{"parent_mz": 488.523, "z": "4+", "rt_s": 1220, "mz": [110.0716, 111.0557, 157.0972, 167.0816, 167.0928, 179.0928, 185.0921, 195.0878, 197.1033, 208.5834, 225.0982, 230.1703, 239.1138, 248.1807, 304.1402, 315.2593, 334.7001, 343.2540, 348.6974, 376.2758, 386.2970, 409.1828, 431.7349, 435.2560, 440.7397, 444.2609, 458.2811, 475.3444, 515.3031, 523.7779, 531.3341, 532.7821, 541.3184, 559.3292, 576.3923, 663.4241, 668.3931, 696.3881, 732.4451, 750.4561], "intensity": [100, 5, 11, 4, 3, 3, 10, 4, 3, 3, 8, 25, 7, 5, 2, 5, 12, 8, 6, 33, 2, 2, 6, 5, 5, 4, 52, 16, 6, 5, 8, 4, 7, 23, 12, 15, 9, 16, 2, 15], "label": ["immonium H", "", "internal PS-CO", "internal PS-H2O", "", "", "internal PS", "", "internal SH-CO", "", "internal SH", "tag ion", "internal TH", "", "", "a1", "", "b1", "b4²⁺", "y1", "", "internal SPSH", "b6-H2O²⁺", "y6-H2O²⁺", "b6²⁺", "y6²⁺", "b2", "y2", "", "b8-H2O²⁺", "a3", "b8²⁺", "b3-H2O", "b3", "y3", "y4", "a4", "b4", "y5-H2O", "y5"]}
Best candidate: [TMT6plex]-IDTHPSPSHSSTVK[TMT6plex]
Chance of being right: 0.99
Mods: a TMT 6/10/11-plex tag on the N-terminus and a TMT 6/10/11-plex tag on K14 | Elemental formula: C79[13C]8H141N21[15N]2O27 | Intensity explained: 90% | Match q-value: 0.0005 | Neutral mass: 1950.063 Da | Residues the ladder does not order: P5-S6, P7-S8

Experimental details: Source species: Homo sapiens. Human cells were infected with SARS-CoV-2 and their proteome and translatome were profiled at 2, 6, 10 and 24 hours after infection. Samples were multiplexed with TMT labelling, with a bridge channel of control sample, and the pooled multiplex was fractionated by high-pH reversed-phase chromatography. Proteolysis: trypsin. Fragmentation by HCD; spectra measured on Q Exactive HF.